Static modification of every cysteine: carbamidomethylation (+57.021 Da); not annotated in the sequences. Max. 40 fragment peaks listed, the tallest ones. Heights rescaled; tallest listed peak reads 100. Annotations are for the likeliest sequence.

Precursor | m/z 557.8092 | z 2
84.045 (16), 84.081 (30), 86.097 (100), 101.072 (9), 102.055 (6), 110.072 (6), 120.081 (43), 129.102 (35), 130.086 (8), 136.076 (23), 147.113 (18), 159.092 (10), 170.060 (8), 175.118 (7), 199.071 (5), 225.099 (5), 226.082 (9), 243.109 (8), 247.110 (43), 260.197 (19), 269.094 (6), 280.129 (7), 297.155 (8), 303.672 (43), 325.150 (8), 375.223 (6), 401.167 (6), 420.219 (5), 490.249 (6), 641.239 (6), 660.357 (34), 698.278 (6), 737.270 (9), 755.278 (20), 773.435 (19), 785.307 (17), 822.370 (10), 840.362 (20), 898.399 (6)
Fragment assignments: 84.045 = Imm-Q-NH3, 84.081 = Imm-K-NH3, 86.097 = Imm-L/I, 101.072 = a1, 129.102 = y1-H2O, 130.086 = y1-NH3, 147.113 = y1, 225.099 = b2-H2O, 226.082 = b2-NH3, 243.109 = b2, 260.197 = y2, 325.150 = b3-NH3, 375.223 = y3, 401.167 = int. GLDD, 490.249 = y4, 660.357 = y6, 773.435 = y7
Best hit: QNVLGLDDLK, secure
Molecular formula: C48H83N13O17
Calculated mass: 1113.6030 Da
Precursor error: +0.8 ppm
Bonds covered: 7 of 9
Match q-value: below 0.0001
Protein match: Oligoendopeptidase F (pepF, A0AAX1K545)
Position in protein: 289-298
Protein's organism: Streptococcus mutans
Measured neutral mass: 1113.604 Da

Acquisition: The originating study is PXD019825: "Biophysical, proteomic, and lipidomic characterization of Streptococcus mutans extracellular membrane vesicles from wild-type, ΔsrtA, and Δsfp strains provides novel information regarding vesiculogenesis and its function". The sample material stems from Streptococcus mutans serotype C. Sample details: material: cytoplasmic membrane; medium: Terleckyj defined medium; genotype: wild type. Protein digestion was performed with trypsin. The data come from Q Exactive HF.